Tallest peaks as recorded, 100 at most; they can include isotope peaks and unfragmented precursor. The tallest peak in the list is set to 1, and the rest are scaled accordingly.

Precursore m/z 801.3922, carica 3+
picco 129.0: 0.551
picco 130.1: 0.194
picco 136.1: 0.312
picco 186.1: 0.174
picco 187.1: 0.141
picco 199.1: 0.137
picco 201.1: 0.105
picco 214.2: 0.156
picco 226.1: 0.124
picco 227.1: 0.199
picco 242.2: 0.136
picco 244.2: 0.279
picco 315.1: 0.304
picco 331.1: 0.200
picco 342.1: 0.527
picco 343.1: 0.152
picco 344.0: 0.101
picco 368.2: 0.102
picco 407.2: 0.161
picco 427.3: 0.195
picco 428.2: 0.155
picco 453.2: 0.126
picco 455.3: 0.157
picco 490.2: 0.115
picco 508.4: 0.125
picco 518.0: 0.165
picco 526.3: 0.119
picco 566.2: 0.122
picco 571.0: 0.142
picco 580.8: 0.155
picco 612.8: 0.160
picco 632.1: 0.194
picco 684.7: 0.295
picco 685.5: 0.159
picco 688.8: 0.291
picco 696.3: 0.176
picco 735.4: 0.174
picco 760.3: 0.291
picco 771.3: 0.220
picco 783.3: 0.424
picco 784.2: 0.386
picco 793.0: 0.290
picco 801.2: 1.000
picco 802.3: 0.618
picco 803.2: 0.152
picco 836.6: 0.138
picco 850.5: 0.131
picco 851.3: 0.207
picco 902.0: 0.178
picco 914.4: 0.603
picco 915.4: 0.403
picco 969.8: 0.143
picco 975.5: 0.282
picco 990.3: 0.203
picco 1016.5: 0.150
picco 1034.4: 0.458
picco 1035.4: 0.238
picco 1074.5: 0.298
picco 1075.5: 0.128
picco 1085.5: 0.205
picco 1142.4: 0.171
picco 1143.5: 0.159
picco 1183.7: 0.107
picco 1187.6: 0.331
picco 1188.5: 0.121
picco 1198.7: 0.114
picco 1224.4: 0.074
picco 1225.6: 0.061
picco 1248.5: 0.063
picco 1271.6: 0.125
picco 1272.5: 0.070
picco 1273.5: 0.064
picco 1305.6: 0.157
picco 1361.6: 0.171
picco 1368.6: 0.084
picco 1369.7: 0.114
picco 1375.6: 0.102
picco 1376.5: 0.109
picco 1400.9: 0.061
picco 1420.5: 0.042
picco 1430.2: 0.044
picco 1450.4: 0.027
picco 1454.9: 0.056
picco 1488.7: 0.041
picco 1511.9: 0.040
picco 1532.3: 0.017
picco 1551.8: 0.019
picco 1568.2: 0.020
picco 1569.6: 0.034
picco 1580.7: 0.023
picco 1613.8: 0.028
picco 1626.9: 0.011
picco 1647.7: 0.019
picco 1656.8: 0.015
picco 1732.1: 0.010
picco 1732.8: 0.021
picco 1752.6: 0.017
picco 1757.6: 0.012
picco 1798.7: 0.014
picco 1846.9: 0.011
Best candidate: LKGKYDDITPEDIMSAAM[Oxidation]YPK [very strong]
Modified residues: oxidation on M18 | Formula: C106H168N24O35S2 | Precursor error: +0.1 ppm | Cleavages seen: 12 of 20 | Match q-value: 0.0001 | Protein match: Pyruvate carboxylase (pc.L, A0A974D4L2) | Protein positions: 994-1014 | Species: Xenopus laevis | Order not shown by the fragments: L1-K2, G3-K4, Y5-I8, A16-M18, P20-K21
Fragment assignments:
914.4,y_8
129.0,y_1-H2O
1034.4,b_9
783.3,y_7
915.4,y_8 iso1
136.1,imm Y
684.7,y_12²⁺
688.8,b_12²⁺
244.2,y_2
1035.4,b_9 iso1
427.3,b_4
696.3,y_6
735.4,y_13²⁺
1142.4,y_10
518.0,b_9²⁺
407.2,y_3
214.2,a_2 or b_4²⁺
1016.5,b_9-H2O
242.2,b_2
1271.6,y_11
226.1,y_2-H2O
566.2,b_10²⁺
1376.5,b_12 iso1
1375.6,b_12
1368.6,y_12
1272.5,y_11 iso1
1488.7,b_13

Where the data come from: Origin (species): Xenopus laevis. The sample: material: egg extract; extract: biotinylated H3.3 N-terminal tail peptide pull-down, streptavidin beads. Digestion protease: trypsin. The measurements used Orbitrap Fusion as the mass spectrometer and HCD for fragmentation. Fragment masses are of low resolution, good to about 0.5 m/z.